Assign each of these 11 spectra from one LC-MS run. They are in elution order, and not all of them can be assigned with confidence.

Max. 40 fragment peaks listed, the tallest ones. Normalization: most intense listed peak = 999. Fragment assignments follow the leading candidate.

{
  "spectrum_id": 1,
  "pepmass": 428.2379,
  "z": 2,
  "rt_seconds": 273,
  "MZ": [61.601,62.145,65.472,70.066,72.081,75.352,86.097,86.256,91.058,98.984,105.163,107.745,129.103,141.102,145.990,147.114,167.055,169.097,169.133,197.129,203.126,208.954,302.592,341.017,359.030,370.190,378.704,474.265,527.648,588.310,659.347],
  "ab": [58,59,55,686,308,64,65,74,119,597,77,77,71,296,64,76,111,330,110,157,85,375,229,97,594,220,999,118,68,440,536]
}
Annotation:
m/z 70.066: imm P
m/z 72.081: imm V
m/z 141.102: int. PA-CO
m/z 169.097: int. PA
m/z 169.133: a2
m/z 197.129: b2
m/z 370.190: y7-NH3^2
m/z 378.704: y7^2
m/z 474.265: y4
m/z 588.310: y5
m/z 659.347: y6
ID: VPANTTPR
Est. probability: 0.98
Backbone bonds with an ion: 4 of 7; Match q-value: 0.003

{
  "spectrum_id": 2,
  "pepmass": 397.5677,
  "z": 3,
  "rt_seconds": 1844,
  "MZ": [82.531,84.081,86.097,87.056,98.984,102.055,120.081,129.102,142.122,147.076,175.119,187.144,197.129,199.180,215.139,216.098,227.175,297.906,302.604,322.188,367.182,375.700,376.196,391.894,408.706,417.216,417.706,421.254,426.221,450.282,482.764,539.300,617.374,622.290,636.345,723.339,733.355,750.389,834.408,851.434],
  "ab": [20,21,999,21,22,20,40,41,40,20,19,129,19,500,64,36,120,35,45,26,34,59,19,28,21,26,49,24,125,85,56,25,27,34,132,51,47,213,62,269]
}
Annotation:
m/z 84.081: imm K-NH3
m/z 86.097: imm L/I
m/z 87.056: imm N
m/z 102.055: imm E
m/z 120.081: imm F
m/z 129.102: y1-H2O
m/z 187.144: int. IT-CO
m/z 197.129: int. IT-H2O
m/z 199.180: a2
m/z 215.139: int. IT
m/z 216.098: int. TN
m/z 227.175: b2
m/z 367.182: y6-NH3^2
m/z 375.700: y6^2
m/z 391.894: p-NH3^3
m/z 417.216: y7-H2O^2
m/z 417.706: y7-NH3^2
m/z 426.221: y7^2
m/z 450.282: y3
m/z 482.764: y8^2
m/z 539.300: y9^2
m/z 636.345: y5
m/z 733.355: y6-NH3
m/z 750.389: y6
m/z 834.408: y7-NH3
m/z 851.434: y7
ID: LLITNGEFRK
Est. probability: 0.99
Backbone bonds with an ion: 6 of 9; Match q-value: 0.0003

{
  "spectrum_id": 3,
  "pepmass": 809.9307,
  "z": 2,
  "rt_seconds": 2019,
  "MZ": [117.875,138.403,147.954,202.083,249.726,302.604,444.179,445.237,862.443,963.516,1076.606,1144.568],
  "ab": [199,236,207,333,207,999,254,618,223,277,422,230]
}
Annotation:
m/z 202.083: b2
m/z 444.179: b4
m/z 445.237: y5
m/z 963.516: y10
m/z 1076.606: y11
ID: SNNQVLSFVGKPGSGK
Est. probability: 0.90
Backbone bonds with an ion: 5 of 15; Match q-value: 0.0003

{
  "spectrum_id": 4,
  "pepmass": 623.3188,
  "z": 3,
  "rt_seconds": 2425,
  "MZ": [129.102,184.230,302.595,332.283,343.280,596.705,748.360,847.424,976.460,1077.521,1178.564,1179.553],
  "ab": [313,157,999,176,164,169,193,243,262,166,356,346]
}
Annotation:
m/z 748.360: y6
m/z 847.424: y7
m/z 976.460: y8
m/z 1077.521: y9
m/z 1178.564: y10
ID: ATTGLFVTTEVNDDTKR
Est. probability: 0.90
Backbone bonds with an ion: 5 of 16; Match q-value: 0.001

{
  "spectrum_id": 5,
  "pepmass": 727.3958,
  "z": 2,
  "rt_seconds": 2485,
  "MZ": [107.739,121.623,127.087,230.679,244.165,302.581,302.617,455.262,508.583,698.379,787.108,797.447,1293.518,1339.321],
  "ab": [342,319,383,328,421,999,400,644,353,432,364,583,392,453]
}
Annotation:
m/z 244.165: y2
m/z 455.262: y4
m/z 698.379: y7
m/z 797.447: y8
ID: AMGGAGLVVATAPNPK
Est. probability: 0.90
Backbone bonds with an ion: 4 of 15; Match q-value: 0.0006

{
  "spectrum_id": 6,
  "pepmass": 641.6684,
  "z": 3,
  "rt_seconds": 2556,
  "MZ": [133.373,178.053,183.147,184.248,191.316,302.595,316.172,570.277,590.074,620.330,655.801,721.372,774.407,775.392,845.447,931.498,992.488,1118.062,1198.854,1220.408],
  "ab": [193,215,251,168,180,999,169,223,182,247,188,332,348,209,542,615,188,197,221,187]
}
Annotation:
m/z 620.330: y5
m/z 721.372: y6
m/z 774.407: b6
m/z 845.447: b7
m/z 931.498: y8
m/z 992.488: b8
ID: RLDFLEAM[+15.9949]PLTSEKEK
Est. probability: 0.90
Backbone bonds with an ion: 5 of 15; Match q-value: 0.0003

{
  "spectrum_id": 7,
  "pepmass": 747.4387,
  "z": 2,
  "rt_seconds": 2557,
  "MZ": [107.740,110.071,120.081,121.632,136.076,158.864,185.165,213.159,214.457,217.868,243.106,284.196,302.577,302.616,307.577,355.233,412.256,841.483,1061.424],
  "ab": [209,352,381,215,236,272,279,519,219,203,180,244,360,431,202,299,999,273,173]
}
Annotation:
m/z 185.165: a2
m/z 213.159: b2
m/z 284.196: b3
m/z 355.233: b4
m/z 412.256: y4
m/z 841.483: y9
ID: VIAAAQVSGITAPPAK
Est. probability: 0.90
Backbone bonds with an ion: 5 of 15; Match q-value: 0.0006

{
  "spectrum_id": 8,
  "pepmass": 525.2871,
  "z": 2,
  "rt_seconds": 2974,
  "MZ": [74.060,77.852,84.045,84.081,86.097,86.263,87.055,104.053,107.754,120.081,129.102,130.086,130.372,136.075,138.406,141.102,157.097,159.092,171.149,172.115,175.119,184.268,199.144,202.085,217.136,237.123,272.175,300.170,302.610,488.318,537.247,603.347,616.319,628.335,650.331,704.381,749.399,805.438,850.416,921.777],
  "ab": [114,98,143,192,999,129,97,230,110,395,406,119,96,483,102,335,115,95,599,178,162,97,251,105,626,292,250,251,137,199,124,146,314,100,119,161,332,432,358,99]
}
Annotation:
m/z 74.060: imm T
m/z 86.097: imm L/I
m/z 104.053: imm M
m/z 175.119: y1
m/z 217.136: a2
m/z 488.318: y4
m/z 603.347: y5
m/z 704.381: y6
m/z 805.438: y7
ID: MLTTDLSLR
Est. probability: 0.99
Backbone bonds with an ion: 5 of 8; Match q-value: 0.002

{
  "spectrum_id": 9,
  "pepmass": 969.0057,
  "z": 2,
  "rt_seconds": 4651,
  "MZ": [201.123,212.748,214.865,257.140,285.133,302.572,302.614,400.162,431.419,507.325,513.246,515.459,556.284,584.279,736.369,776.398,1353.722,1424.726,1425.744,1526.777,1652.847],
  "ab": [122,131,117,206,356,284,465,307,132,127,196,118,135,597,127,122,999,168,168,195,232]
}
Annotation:
m/z 257.140: a2
m/z 285.133: b2
m/z 400.162: b3
m/z 513.246: b4
m/z 556.284: a5
m/z 584.279: b5
m/z 1353.722: y13
m/z 1652.847: y16
ID: HFDIAPPDELALELAGTK
Est. probability: 0.60
Competing matches: other, 0.40

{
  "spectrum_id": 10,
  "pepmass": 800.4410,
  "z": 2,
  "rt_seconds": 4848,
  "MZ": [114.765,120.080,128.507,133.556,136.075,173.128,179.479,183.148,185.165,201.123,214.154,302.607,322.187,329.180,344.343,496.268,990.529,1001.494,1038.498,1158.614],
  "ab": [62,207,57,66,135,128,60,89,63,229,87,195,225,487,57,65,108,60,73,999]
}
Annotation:
m/z 120.080: imm F
m/z 173.128: a2
m/z 201.123: b2
m/z 322.187: y2
m/z 329.180: b3
m/z 990.529: y8
m/z 1158.614: y10
ID: SLQIPAPTLELDFR
Est. probability: 0.90
Backbone bonds with an ion: 5 of 13; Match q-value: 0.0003

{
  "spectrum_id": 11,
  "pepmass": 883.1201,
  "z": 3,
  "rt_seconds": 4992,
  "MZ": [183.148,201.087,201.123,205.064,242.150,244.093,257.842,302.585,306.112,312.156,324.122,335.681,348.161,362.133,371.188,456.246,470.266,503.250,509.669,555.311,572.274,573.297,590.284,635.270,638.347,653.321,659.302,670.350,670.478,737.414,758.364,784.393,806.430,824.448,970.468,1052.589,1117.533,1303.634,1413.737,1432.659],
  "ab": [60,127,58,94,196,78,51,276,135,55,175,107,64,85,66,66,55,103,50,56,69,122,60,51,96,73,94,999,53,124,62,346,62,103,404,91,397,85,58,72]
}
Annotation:
m/z 201.123: int. TV
m/z 244.093: int. QD
m/z 335.681: y6^2
m/z 456.246: int. VQDL
m/z 503.250: int. PIYE
m/z 555.311: b5
m/z 573.297: y5
m/z 638.347: b6-H2O
m/z 653.321: y6-NH3
m/z 670.350: y6
m/z 737.414: b7-H2O
m/z 784.393: y7
m/z 824.448: b8-H2O
m/z 970.468: y8
m/z 1052.589: b10
m/z 1117.533: y9
m/z 1303.634: y11
m/z 1413.737: b13-H2O
m/z 1432.659: y12
ID: VVQDLTVSPIYESVFWNPPATER
Est. probability: 0.90
Backbone bonds with an ion: 9 of 22; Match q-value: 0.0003

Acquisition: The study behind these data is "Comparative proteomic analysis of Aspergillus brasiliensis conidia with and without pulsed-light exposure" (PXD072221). Organism of origin: Aspergillus brasiliensis CBS 101740. Recorded for this sample: strain: CBS 101740; material: conidia; treatment: untreated control; dose: 0 J/cm2. Protease used: trypsin. Instrument for these spectra: Q Exactive HF.